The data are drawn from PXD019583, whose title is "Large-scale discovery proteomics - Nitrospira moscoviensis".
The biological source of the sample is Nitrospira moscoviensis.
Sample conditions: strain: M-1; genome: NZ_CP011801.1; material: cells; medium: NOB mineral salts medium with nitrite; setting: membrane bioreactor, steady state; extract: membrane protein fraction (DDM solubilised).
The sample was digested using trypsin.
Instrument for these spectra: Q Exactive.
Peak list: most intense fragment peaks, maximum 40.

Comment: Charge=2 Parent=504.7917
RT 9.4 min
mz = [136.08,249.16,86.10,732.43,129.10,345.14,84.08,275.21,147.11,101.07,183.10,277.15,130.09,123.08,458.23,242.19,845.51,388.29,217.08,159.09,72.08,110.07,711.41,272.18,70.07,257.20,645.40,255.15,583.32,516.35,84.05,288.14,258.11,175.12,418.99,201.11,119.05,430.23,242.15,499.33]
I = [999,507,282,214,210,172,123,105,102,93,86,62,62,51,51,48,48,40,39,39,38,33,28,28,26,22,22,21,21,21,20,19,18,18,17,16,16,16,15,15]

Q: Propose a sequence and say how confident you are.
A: YLSEQIKK
Assignment confidence: 99%

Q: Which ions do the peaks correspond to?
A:
84.05,E-H2O immonium
84.08,K-NH3 immonium
86.10,L/I immonium
101.07,Q immonium
129.10,y1-H2O
130.09,y1-NH3
136.08,Y immonium
147.11,y1
217.08,int(SE)
242.15,int(QI)
242.19,int(IK)
249.16,a2
257.20,y2-H2O
258.11,int(EQ)
275.21,y2
277.15,b2
345.14,int(SEQ)
388.29,y3
458.23,int(LSEQ)
499.33,y4-NH3
516.35,y4
645.40,y5
732.43,y6
845.51,y7

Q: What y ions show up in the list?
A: y1, y2, y3, y4, y5, y6 and y7.

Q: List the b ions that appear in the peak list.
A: b2.

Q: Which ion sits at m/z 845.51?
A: m/z 845.51 is assigned as y7, that is, the last 7 residues (LSEQIKK), charge 1+.

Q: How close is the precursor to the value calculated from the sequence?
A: Theoretical m/z 504.7898; mass error +3.7 ppm.